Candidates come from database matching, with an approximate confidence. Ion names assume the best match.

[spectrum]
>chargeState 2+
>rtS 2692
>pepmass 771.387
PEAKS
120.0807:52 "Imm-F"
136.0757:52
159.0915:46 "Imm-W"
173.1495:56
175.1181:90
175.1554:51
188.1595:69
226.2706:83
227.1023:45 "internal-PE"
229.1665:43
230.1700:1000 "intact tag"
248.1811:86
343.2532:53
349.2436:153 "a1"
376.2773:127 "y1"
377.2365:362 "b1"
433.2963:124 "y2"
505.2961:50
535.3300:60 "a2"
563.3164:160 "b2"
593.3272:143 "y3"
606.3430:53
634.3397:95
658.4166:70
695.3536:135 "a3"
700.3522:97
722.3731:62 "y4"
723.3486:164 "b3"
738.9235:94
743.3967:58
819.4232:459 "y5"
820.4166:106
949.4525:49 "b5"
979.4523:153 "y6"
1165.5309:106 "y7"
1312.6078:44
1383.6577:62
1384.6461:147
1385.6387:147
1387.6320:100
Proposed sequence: [TMT6plex]-FWC[Carbamidomethyl]PEC[Carbamidomethyl]GK[TMT6plex]
Posterior probability: 0.99
Could also be: n/a
Modified residues: a TMT 6/10/11-plex tag on the N-terminus, carbamidomethylation on C3, carbamidomethylation on C6 and a TMT 6/10/11-plex tag on K8; Theoretical neutral mass: 1540.7572 Da; Matched intensity: 67%; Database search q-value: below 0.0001; Protein: Zinc finger protein 579 (ZNF579, Q8NAF0); Protein positions: 384-391; Measured neutral mass: 1540.759 Da

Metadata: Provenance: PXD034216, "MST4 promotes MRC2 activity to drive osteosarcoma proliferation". The material is from Homo sapiens. Sample details: strain: SaOS-2; material: osteosarcoma cells; tmt mix: MST4 overexpression and empty vector control, three replicates each. For digestion, trypsin was used. How were the spectra acquired? On Orbitrap Fusion, using HCD.